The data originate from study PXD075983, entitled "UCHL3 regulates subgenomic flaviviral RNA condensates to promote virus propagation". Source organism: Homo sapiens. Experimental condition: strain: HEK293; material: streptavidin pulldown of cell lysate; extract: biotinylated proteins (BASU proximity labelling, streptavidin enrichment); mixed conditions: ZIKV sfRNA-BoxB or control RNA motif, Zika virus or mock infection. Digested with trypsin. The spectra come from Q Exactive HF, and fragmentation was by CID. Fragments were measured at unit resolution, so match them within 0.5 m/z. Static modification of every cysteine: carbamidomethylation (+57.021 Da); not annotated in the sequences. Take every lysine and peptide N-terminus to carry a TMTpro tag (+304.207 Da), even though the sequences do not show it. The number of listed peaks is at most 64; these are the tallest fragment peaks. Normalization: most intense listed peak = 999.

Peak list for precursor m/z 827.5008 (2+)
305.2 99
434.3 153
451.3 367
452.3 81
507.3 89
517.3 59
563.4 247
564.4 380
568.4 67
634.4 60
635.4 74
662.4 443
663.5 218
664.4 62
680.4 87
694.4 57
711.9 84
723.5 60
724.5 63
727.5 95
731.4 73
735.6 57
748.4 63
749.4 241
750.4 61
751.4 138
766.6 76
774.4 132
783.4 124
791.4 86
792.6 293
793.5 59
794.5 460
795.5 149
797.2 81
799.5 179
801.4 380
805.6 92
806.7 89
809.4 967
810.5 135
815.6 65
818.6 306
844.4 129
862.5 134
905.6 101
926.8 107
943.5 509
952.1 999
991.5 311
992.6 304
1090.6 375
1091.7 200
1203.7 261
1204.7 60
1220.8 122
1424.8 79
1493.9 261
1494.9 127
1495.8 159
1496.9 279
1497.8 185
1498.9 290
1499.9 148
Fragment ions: y1 +K 451.3, y2 +L 564.4, y3 +V 663.5, y4 +E 792.6, y5 +I 905.6, y6 +S 992.6, y7 +V 1091.7, y8 +E 1220.8, b2 +EE 563.4, b3 +V 662.4, b4 +S 749.4, b5 +I 862.5, b6 +E 991.5, b7 +V 1090.6, b8 +L 1203.7, y4-H2O 774.4, b4-H2O 731.4, b5-H2O 844.4, a3 634.4, b1 or y1-NH3 434.3, p-H2O(2+) 818.6, y1 iso1 452.3, y3 iso1 664.4, b4 iso1 750.4, y4 iso1 793.5, b8 iso1 1204.7
Candidate: EEVSIEVLK (confidence 99%)
Chemical formula: C62[13C]14H130N12[15N]4O23
Mass error: +1.5 ppm
Bonds covered: 8 of 8
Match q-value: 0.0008
Source protein: Nuclear pore complex protein Nup107 (NUP107, P57740)
Protein positions: 566-574
Organism: Homo sapiens
Precursor neutral mass: 1652.987 Da